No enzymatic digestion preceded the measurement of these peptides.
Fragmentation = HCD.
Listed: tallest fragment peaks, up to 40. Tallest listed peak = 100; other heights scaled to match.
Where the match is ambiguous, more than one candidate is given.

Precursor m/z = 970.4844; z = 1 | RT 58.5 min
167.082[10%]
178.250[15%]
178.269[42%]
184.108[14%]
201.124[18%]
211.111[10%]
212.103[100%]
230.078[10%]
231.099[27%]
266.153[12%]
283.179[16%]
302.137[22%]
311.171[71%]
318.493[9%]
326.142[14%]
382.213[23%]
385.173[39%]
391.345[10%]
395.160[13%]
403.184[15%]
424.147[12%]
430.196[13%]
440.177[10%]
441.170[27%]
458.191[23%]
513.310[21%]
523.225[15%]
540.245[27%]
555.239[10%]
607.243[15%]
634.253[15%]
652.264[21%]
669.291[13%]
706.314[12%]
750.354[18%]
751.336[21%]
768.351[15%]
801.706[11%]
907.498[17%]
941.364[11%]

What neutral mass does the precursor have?
969.477 Da, from (m/z − 1.00728) × 1.

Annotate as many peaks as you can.
201.124: a2
311.171: int. PNV
382.213: int. PNVA
430.196: a4
440.177: b4-H2O
441.170: b4-NH3
458.191: b4
513.310: y5
555.239: b5
652.264: b6-NH3
669.291: b6
750.354: b7-H2O
751.336: b7-NH3
768.351: b7

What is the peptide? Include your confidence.
EVDNPNVAL (0.99)

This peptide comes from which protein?
N-alpha-acetyltransferase 16, NatA auxiliary subunit (NAA16, Q6N069), residues 843 to 851.